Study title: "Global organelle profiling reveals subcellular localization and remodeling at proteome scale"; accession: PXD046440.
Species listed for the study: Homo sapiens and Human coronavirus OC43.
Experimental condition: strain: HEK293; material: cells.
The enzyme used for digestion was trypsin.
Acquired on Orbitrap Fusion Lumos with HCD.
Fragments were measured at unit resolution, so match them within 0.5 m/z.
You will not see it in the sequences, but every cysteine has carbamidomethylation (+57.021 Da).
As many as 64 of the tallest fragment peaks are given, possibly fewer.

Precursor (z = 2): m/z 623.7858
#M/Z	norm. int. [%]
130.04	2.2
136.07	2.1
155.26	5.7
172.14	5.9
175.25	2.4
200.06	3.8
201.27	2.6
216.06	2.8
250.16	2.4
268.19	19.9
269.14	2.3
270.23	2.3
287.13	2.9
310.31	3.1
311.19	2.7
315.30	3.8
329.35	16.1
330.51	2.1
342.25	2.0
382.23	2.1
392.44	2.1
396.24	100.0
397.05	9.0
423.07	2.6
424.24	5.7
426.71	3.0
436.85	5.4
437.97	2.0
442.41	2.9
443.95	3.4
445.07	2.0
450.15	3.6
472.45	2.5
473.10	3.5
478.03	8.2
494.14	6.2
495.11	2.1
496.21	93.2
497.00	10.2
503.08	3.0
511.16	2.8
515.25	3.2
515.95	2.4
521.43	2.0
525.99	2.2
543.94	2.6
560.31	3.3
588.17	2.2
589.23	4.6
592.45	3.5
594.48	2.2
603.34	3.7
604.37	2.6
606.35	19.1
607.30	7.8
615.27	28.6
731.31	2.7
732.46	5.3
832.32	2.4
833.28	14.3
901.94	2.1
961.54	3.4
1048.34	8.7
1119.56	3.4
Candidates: {"QASQTESADGPR": "99%"}
Mods: none
Calculated monoisotopic mass: 1245.5586 Da
Intensity explained: 8%
Bonds covered: 6 of 11
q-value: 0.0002
Protein: KICSTOR complex protein SZT2 (SZT2, Q5T011)
Organism: Homo sapiens
Precursor neutral mass: 1245.557 Da
Residues whose order the peaks leave open: Q1-A2, Q4-T5, E6-S7, A8-D9, G10-P11
Peak annotations: a2 172.14; y1 175.25; b2 200.06; b3-NH3 270.23; b3 287.13; y3 329.35; y7 731.31; b7 732.46